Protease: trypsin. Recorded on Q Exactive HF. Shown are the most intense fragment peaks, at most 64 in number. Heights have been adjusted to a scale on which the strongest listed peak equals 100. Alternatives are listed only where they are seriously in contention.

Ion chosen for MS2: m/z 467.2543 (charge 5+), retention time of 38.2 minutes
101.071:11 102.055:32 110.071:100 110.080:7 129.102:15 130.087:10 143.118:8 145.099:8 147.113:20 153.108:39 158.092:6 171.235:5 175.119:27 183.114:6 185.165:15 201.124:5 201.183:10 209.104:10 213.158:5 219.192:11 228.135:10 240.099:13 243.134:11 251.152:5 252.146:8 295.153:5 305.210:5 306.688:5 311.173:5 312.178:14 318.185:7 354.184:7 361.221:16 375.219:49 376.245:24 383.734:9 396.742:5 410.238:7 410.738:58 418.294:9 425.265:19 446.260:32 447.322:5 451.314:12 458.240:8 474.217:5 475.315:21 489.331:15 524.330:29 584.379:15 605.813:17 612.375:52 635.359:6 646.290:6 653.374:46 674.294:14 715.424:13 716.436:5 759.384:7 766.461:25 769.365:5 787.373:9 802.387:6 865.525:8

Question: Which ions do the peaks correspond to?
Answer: 102.055 [immonium E]; 110.071 [immonium H]; 158.092 [y(1)-NH3]; 175.119 [y(1)]; 185.165 [int VI-CO]; 209.104 [int HA]; 213.158 [int VI]; 228.135 [int GAV]; 243.134 [int IE]; 251.152 [int LH]; 295.153 [y(2)-NH3]; 305.210 [intact tag]; 306.688 [b(3)(2+)]; 312.178 [y(2)]; 318.185 [y(5)-H2O(2+)]; 375.219 [b(4)(2+)]; 376.245 [b(1)]; 383.734 [y(6)(2+)]; 410.738 [b(5)(2+)]; 425.265 [y(3)]; 446.260 [b(6)(2+)]; 447.322 [a(2)]; 475.315 [b(2)]; 524.330 [y(4)]; 584.379 [a(3)]; 605.813 [b(9)(2+)]; 612.375 [b(3)]; 635.359 [y(5)-H2O]; 653.374 [y(5)]; 766.461 [y(6)]; 865.525 [y(7)]

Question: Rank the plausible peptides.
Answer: [+304.2054]-AVHHAAFGDEGAVIEVLHR (99%)